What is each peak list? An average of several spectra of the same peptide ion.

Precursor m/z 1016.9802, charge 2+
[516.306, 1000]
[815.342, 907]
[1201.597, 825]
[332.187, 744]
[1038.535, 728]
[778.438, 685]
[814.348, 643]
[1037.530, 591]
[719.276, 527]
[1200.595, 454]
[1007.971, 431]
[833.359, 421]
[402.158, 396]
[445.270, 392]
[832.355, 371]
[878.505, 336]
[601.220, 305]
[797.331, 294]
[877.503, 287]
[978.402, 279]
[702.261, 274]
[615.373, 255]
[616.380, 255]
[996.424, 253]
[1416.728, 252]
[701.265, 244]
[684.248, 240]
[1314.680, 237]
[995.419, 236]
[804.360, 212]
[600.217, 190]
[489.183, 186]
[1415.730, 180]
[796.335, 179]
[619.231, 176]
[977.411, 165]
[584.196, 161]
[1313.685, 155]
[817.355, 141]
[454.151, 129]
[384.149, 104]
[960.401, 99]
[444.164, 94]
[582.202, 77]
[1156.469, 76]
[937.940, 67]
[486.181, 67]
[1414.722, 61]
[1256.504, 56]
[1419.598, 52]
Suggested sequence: GTN[+0.9840]ESETLYC[+57.0215]VYVAIGQK
Certainty: high, 98%
Mods: deamidation on N3 and carbamidomethylation on C10 | Elemental formula: C88H137N21O32S | Theoretical neutral mass: 2031.9459 Da | Backbone bonds with an ion: 11 of 17 | Source protein: ATP synthase subunit alpha, mitochondrial (ATPA, P05494) | Order not shown by the fragments: G1-T2, N3-E6, G16-K18
Peak annotations: [(332.187, "y3"), (445.270, "y4"), (516.306, "y5"), (615.373, "y6"), (702.261, "b7-H2O"), (778.438, "y7"), (815.342, "b8-H2O"), (833.359, "b8"), (877.503, "y8"), (937.940, "y16++"), (978.402, "b9-H2O"), (996.424, "b9"), (1007.971, "precursor-H2O++"), (1037.530, "y9"), (1038.535, "y9 isotope"), (1200.595, "y10"), (1313.685, "y11"), (1314.680, "y11 isotope"), (1414.722, "y12")]

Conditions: Taxonomy: Zea mays. Precursors were fragmented using CID.